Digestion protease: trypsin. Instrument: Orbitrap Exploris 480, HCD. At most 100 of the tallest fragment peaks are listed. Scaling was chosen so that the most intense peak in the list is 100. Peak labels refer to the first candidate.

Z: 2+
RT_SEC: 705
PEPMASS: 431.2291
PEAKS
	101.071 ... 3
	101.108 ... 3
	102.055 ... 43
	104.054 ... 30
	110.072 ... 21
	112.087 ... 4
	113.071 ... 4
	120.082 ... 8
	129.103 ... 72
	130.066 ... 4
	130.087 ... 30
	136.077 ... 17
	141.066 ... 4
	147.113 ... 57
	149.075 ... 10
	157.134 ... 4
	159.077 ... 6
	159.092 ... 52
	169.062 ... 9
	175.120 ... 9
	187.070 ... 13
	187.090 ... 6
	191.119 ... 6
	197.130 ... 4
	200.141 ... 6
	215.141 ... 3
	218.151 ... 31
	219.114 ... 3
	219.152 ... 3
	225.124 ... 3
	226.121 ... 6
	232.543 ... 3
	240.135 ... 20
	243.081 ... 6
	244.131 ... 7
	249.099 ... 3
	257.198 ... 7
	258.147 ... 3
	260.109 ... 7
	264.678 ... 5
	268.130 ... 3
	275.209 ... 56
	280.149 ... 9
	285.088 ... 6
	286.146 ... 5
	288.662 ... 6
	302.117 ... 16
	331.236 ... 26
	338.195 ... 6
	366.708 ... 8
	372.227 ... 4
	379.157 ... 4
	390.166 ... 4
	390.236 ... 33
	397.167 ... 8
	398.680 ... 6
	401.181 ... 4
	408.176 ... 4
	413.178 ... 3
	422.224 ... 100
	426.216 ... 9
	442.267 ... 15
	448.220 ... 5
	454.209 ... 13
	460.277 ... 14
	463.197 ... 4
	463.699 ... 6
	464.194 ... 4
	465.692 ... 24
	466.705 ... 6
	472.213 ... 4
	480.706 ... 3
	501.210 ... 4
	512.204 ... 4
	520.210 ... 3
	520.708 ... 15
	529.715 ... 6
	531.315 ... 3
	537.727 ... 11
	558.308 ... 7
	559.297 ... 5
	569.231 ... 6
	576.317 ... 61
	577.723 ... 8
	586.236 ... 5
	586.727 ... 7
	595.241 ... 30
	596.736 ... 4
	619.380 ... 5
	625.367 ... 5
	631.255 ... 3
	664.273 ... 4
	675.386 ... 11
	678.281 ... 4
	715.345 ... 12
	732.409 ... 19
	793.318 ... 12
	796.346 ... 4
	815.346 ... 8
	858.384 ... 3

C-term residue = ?
Lysine, written K.

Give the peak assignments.
101.11 = Imm-K; 102.06 = a1; 129.10 = y1-H2O; 130.09 = y1-NH3; 147.11 = y1; 159.08 = a2; 159.09 = Imm-W; 169.06 = b2-H2O; 187.07 = b2; 244.13 = internal-DK; 257.20 = y2-H2O; 258.15 = a3; 268.13 = b3-H2O; 275.21 = y2; 280.15 = y4-NH3++; 288.66 = y4++; 302.12 = internal-WD; 338.20 = y5++; 366.71 = y6++; 372.23 = y3-H2O; 390.24 = y3; 401.18 = internal-VWD; 422.22 = prec-H2O++; 454.21 = b4-H2O; 558.31 = y4-H2O; 576.32 = y4; 675.39 = y5; 715.35 = b6; 732.41 = y6

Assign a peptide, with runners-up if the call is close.
EGVWDKK
Certainty: firm

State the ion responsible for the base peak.
The peak at m/z 422.224 is assigned to prec-H2O++, which represents the whole peptide after loss of water.

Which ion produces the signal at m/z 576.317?
The ion observed at m/z 576.317 is y4. It represents the last 4 residues (WDKK), charge 1+.